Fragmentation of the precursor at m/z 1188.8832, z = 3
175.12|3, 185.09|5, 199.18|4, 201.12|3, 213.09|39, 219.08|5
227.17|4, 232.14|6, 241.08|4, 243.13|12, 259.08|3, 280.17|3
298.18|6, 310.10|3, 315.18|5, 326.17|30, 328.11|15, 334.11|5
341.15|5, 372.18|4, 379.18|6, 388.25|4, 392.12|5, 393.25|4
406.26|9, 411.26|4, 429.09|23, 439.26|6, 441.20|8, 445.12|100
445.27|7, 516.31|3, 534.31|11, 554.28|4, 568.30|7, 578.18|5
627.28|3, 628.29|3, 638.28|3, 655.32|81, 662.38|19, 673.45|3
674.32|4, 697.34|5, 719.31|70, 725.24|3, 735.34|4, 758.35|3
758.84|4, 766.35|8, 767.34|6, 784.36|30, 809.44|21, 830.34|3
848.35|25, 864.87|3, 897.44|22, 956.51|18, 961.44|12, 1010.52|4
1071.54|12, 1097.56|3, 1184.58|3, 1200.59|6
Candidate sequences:
1. (+304.21)-TQQFFDEM(+15.99)ADPDLLEESSSLLEPNEM(+15.99)GR, 90%
Chemical formula: C144[13C]7H234N37[15N]O57S2; Cleavages seen: 13 of 27; Source protein: V-type proton ATPase 116 kDa subunit a 1 (Atp6v0a1, P25286); Observed mass: 3563.628 Da; Residues whose order the peaks leave open: M8-L20, P23-E25
Ions assigned: y1 = 175.12 | y2 = 232.14 | y3 = 379.18 | y6 = 719.31 | y7 = 848.35 | y8 = 961.44 | b1 = 406.26 | b2 = 534.31 | b3 = 662.38 | b4 = 809.44 | b5 = 956.51 | b6 = 1071.54 | b7 = 1200.59 | y3-CH4SO = 315.18 | y6-CH4SO = 655.32 | y7-CH4SO = 784.36 | y7-H2O = 830.34 | y8-CH4SO = 897.44 | y9-CH4SO = 1010.52 | y10-CH4SO = 1097.56 | y11-CH4SO = 1184.58 | b2-H2O = 516.31 | internal PDL = 326.17 | internal DPD = 328.11 | internal M(+15.99)AD = 334.11 | internal EPN = 341.15 | internal LEE = 372.18 | internal DEM(+15.99) = 392.12 | internal PDLL = 439.26 | internal DPDL = 441.20 | internal PDLLE = 568.30 | internal PDLLEE = 697.34

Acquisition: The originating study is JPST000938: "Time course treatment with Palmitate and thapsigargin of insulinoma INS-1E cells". The analysed material came from Rattus rattus. Conditions of this sample: material: INS-1E insulinoma cells; strain: INS-1E. The protease here was trypsin. Mass spectrometer: LTQ Orbitrap Velos. Fragmentation method: HCD.